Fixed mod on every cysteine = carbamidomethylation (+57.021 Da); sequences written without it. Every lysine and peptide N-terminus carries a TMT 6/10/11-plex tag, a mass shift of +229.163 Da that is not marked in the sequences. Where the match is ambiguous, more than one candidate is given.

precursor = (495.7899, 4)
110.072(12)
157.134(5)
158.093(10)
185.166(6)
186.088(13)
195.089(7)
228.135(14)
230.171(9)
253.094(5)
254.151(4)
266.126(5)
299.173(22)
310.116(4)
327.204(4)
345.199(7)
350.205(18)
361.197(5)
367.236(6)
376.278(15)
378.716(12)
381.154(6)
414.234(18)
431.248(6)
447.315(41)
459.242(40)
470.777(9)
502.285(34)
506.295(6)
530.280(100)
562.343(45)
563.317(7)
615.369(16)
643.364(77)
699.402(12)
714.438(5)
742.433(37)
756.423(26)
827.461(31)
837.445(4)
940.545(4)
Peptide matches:
- DNALVLNAIAGHDAK [very strong, 99%]
Elemental formula: C81[13C]8H148N22[15N]2O26 | Mass error: +5.0 ppm | Bonds covered: 14 of 14 | Protein match: Glutamyl-tRNA(Gln) amidotransferase subunit A (gatA, B8FP46) | Organism: Desulfitobacterium hafniense | Stretches of unproven order: none
Peak labels: y1 at 376.278; y2 at 447.315; y3 at 562.343; y4 at 699.402; y4++ at 350.205; y5 at 756.423; y5++ at 378.716; y6 at 827.461; y6++ at 414.234; y7 at 940.545; y7++ at 470.777; y8++ at 506.295; y9++ at 563.317; b1 at 345.199; b2 at 459.242; b3 at 530.280; b4 at 643.364; b5 at 742.433; a2 at 431.248; a3 at 502.285; a4 at 615.369; a5 at 714.438; int. NA-CO at 158.093; int. NA at 186.088; int. GH at 195.089; int. LN at 228.135; int. HD at 253.094; int. AGH at 266.126; int. NAL at 299.173; int. GHD at 310.116; int. VLN at 327.204; int. AGHD at 381.154; imm H at 110.072; cleaved tag at 230.171

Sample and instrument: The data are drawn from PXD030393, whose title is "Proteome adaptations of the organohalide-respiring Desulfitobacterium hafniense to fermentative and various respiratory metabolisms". The sample material stems from Desulfitobacterium hafniense DCB-2. Sample details: strain: DCB-2; material: cells; extract: OFF-Gel peptide fraction; fraction: 04. Protein cleavage by trypsin. Peptides were fragmented with HCD and the spectra were recorded on Orbitrap Fusion Lumos.